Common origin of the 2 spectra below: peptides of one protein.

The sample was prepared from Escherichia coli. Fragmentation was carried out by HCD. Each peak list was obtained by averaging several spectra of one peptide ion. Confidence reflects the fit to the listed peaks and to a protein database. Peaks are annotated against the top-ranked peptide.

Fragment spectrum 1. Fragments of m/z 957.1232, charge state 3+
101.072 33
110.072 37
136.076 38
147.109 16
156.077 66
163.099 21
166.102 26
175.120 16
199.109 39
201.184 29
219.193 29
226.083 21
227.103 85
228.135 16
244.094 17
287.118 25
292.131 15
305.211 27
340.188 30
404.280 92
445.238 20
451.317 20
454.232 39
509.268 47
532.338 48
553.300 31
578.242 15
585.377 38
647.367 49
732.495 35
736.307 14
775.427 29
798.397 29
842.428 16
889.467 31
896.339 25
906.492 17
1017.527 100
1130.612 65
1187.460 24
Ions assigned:
1017.527 → b6
404.280 → b1
227.103 → int PE
156.077 → y1
1130.612 → b7
647.367 → b3
532.338 → b2
454.232 → int PELN
199.109 → int PE-CO
136.076 → Imm-Y
110.072 → Imm-H
101.072 → Imm-Q
889.467 → b5
553.300 → int PELNV
340.188 → int IPE
775.427 → b4
305.211 → whole tag
287.118 → y2
896.339 → y7
1187.460 → y9
244.094 → int QD
228.135 → int LN
292.131 → int YQ
578.242 → y4
736.307 → y6
Call: (+304.21)-VQDQNQIPELNVYQC(+57.02)GTYQMH (prob. 0.99)

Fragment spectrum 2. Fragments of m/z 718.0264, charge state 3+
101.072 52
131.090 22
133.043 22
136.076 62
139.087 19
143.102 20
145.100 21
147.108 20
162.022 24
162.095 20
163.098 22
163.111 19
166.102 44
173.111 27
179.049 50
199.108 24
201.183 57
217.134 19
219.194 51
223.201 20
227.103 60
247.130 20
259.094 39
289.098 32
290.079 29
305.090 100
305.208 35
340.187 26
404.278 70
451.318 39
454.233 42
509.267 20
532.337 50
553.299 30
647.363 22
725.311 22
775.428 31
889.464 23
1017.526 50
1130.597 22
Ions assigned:
404.278 → b1
136.076 → Imm-Y
101.072 → Imm-Q
532.337 → b2
179.049 → y1
1017.526 → b6
454.233 → int PELN
305.208 → whole tag
289.098 → y2-H2O
775.428 → b4
553.299 → int PELNV
290.079 → y2-NH3
340.187 → int IPE
889.464 → b5
1130.597 → b7
647.363 → b3
133.043 → Imm-C(cam)
Call: (+304.21)-VQDQNQIPELNVYQC(+57.02) (prob. 0.99)

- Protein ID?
  S-ribosylhomocysteine lyase (luxS, P45578).

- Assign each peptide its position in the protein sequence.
  VQDQNQIPELNVYQC (114-128), VQDQNQIPELNVYQCGTYQMH (114-134).

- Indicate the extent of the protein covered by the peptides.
  Coverage = 21/171 residues = 12%.